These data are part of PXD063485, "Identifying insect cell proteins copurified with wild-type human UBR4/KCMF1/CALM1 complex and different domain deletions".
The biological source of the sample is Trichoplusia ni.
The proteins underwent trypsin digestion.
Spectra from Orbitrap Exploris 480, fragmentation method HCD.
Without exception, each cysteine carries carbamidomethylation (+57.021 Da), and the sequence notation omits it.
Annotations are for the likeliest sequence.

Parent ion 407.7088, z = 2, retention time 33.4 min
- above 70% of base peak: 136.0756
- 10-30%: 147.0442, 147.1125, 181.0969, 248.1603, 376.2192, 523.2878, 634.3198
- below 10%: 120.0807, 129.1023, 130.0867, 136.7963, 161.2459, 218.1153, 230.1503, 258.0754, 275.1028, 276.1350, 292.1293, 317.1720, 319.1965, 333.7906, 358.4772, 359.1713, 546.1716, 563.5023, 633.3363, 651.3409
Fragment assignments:
136.0756 → immonium Y
523.2878 → y5
634.3198 → y6-NH3
248.1603 → y2
147.1125 → y1
376.2192 → y4
129.1023 → y1-H2O
292.1293 → b2
276.1350 → int QF
651.3409 → y6
317.1720 → y6-H2O^2
130.0867 → y1-NH3
633.3363 → y6-H2O
230.1503 → y2-H2O
319.1965 → y3
275.1028 → b2-NH3
120.0807 → immonium F
Proposed sequence: YQFGATK
Conf.: 0.99
Other possibilities: n/a
Chemical formula: C38H55N9O11 | Monoisotopic mass: 813.4021 Da | Explained intensity: 79% | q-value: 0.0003 | From protein: Unconventional myosin-Va isoform X1 (LOC113499869, A0A7E5W6V9) | Measured neutral mass: 813.403 Da